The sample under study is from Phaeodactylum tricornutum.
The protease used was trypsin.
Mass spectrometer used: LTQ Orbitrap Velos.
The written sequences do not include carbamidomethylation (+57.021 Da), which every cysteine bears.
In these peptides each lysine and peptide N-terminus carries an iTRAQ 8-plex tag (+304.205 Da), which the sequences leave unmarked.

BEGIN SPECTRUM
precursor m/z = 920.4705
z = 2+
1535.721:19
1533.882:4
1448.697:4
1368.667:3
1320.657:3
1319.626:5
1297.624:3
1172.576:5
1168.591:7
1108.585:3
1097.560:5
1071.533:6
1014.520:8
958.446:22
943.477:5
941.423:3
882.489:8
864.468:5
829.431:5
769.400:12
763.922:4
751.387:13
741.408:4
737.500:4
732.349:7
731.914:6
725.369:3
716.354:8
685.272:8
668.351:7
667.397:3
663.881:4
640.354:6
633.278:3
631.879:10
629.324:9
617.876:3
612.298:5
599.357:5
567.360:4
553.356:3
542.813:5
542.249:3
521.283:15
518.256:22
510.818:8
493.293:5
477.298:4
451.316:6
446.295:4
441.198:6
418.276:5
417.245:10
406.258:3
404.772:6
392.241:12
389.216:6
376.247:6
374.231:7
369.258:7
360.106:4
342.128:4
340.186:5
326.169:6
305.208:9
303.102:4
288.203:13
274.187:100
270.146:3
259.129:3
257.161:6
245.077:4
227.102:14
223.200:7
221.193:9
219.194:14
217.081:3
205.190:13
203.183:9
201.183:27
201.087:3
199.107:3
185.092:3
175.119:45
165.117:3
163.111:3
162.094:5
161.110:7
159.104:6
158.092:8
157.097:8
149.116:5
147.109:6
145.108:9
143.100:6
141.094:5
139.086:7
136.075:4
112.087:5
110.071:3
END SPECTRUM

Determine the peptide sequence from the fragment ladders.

A precursor at m/z 920.4705 with charge 2+ means a neutral mass of 1838.926 Da.

y ions, from the C-terminus, starting at water plus a proton (19.018):
y1 175.119: +156.101 = R
y2 274.187: +99.068 = V
y3 389.216: +115.029 = D
y4 518.256: +129.040 = E
y5 633.278: +115.022 = D
y6 732.349: +99.071 = V
y8 958.446: +226.097 = a gap that could be E + P
y9 1071.533: +113.087 = L/I
y10 1172.576: +101.043 = T
y11 1319.626: +147.050 = F
Last y ion to whole peptide (MH+): 520.31 = residues left unassigned

The b-ion series, read from the N-terminus, with a start of 1.007 (one proton):
b1 392.241: +391.234 = S with the terminal +304.21
b2 521.283: +129.042 = E
b3 668.351: +147.068 = F
b4 769.400: +101.049 = T
b5 882.489: +113.089 = L/I
b7 1108.585: +226.096 = a gap that could be E + P

What the steps support is SEFTL<226.096>VDEDVR; they leave the rest open. Leu and Ile weigh the same, so both are written L.

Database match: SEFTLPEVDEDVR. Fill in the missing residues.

Gap 226.096 -> PE (226.095)
Its calculated mass is 1838.920 Da, and the precursor gives 1838.926.

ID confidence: 0.99
Fragment ions: Imm-R-NH3 at 112.09, y1-NH3 at 158.09, y1 at 175.12, internal PE-CO at 199.11, internal DE-CO at 217.08, internal PE at 227.10, internal DE at 245.08, y2-NH3 at 257.16, y2 at 274.19, internal PEV at 326.17, internal LPE at 340.19, internal DED at 360.11, y3 at 389.22, b1 at 392.24, internal PEVD at 441.20, a2 at 493.29, y4 at 518.26, b2 at 521.28, y5 at 633.28, a3 at 640.35, b3 at 668.35, y6 at 732.35, a4 at 741.41, b4-H2O at 751.39, b4 at 769.40, b5-H2O at 864.47, b5 at 882.49, y8-NH3 at 941.42, y8 at 958.45, y9 at 1071.53, b7 at 1108.59, y10 at 1172.58, y11 at 1319.63, y12 at 1448.70